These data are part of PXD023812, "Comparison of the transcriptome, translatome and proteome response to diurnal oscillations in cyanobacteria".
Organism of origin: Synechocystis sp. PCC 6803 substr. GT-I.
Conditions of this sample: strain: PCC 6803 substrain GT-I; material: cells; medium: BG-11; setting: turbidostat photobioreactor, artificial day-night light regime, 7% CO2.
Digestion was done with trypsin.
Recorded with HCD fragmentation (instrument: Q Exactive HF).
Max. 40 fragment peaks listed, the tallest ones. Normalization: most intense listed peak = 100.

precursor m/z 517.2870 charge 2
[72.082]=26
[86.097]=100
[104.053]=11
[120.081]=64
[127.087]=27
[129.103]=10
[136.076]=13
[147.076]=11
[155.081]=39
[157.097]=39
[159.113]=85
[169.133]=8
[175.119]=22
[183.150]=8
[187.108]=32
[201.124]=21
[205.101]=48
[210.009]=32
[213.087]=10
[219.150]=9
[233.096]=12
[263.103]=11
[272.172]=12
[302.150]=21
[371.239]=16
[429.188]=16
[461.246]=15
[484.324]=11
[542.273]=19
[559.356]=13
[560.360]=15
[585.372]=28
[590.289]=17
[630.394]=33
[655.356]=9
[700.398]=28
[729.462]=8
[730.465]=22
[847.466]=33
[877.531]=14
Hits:
1) SVFDTIVPR (confident)
Modified residues: none | Molecular formula: C47H76N12O14 | Monoisotopic mass: 1032.5604 Da | Cleavages seen: 7 of 8 | Taxon: Synechocystis sp. | Observed mass: 1032.559 Da | Residues whose order the peaks leave open: S1-V2
Marked peaks:
[72.082]=26 "imm. V"
[86.097]=100 "imm. L/I"
[104.053]=11 "?"
[120.081]=64 "imm. F"
[127.087]=27 "?"
[129.103]=10 "?"
[136.076]=13 "?"
[147.076]=11 "?"
[155.081]=39 "?"
[157.097]=39 "?"
[159.113]=85 "a(2)"
[169.133]=8 "?"
[175.119]=22 "y(1)"
[183.150]=8 "?"
[187.108]=32 "b(2)"
[201.124]=21 "?"
[205.101]=48 "?"
[210.009]=32 "?"
[213.087]=10 "?"
[219.150]=9 "?"
[233.096]=12 "?"
[263.103]=11 "FD internal"
[272.172]=12 "y(2)"
[302.150]=21 "?"
[371.239]=16 "y(3)"
[429.188]=16 "?"
[461.246]=15 "?"
[484.324]=11 "y(4)"
[542.273]=19 "?"
[559.356]=13 "?"
[560.360]=15 "?"
[585.372]=28 "y(5)"
[590.289]=17 "?"
[630.394]=33 "?"
[655.356]=9 "?"
[700.398]=28 "y(6)"
[729.462]=8 "?"
[730.465]=22 "?"
[847.466]=33 "y(7)"
[877.531]=14 "?"
Further peaks fit a co-eluting peptide: GPFVAASLLR, charge 2, m/z 515.81; its peaks: 155.081 b(2) | 302.150 b(3) | 559.356 y(5) | 630.394 y(6) | 729.462 y(7)